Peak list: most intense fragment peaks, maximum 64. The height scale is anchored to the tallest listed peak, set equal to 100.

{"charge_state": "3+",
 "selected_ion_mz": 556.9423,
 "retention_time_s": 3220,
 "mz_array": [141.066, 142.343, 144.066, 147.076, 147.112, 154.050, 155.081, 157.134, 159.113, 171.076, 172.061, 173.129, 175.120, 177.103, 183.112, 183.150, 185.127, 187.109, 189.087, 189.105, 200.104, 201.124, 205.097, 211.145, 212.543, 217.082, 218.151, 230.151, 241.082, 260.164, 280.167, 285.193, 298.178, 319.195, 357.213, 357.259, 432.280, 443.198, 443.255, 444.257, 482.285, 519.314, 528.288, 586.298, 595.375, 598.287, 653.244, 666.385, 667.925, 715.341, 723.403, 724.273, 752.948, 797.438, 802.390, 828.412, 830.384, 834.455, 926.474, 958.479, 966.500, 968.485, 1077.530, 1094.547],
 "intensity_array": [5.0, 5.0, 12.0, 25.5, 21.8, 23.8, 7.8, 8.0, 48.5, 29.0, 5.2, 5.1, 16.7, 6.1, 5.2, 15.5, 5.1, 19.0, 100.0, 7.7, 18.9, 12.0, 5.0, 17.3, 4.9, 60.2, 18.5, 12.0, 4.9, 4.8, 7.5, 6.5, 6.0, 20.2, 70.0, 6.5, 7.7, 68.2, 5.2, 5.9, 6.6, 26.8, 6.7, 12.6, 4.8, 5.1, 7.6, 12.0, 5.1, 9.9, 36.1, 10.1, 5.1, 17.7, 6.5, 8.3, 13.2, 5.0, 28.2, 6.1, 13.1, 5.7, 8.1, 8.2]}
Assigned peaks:
y1	147.11
a2	189.09
y2-NH3	201.12
b2	217.08
y2	218.15
y5++	260.16
y3	319.20
y4	432.28
y5	519.31
y6	666.39
y7	723.40
y9	966.50
y10-NH3	1077.53
y10	1094.55
Best match: SEETKQNEGFSLTAK
Reliability: 0.99
Mods: none; Molecular formula: C70H113N19O28; Calculated mass: 1667.8002 Da; Explained intensity: 35%; Organism: Rattus norvegicus; Precursor neutral mass: 1667.805 Da

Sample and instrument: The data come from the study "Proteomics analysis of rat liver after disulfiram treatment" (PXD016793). Sample origin: Rattus norvegicus. Sample conditions: strain: Sprague-Dawley; material: liver; treatment: disulfiram; dose: 100 mg/kg body weight; medium: standard diet; time: 12 weeks. Cleaved with trypsin. Instrument and fragmentation method: Q Exactive, HCD.